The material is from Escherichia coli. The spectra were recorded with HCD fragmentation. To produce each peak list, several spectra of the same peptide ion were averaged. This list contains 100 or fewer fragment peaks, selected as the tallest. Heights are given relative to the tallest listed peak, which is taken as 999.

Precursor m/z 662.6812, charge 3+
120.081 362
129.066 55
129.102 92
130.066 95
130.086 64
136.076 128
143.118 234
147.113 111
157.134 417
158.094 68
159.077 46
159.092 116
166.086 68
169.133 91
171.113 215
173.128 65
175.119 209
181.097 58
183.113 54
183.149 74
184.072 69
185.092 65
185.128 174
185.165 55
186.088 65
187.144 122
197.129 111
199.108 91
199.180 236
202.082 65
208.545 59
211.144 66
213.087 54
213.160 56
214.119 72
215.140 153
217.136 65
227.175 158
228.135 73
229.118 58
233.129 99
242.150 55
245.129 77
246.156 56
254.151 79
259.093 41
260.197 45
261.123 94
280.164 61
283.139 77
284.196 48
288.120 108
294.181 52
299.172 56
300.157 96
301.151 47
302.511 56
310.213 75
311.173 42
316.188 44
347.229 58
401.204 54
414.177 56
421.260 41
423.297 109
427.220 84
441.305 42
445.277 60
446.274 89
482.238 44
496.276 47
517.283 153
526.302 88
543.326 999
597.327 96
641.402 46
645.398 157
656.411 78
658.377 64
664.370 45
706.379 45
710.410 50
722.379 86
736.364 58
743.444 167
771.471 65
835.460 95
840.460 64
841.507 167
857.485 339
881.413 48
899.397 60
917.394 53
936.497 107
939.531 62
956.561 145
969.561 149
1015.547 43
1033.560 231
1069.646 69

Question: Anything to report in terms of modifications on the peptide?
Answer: Modifications to report: none.

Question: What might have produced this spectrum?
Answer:
- AIDGESWSAIVNSLPSIAR (99%)

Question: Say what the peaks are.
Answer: {"543.326": "y5", "157.134": "a2", "857.485": "y8", "175.119": "y1", "185.128": "b2", "743.444": "y7", "956.561": "y9", "159.092": "immonium W", "300.157": "b3", "446.274": "y4", "526.302": "y5-NH3", "656.411": "y6", "283.139": "VNS-H2O internal", "1069.646": "y10", "158.094": "y1-NH3", "840.460": "y8-NH3", "939.531": "y9-NH3", "899.397": "b9-H2O", "246.156": "y2", "917.394": "b9", "284.196": "AIV internal", "301.151": "VNS internal"}

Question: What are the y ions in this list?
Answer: y1, y2, y4, y5, y6, y7, y8, y9 and y10.

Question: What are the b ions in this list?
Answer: b2, b3 and b9.

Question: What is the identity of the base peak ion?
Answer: Ion: y5. m/z: 543.326. Corresponds to the last 5 residues (PSIAR), charge 1+.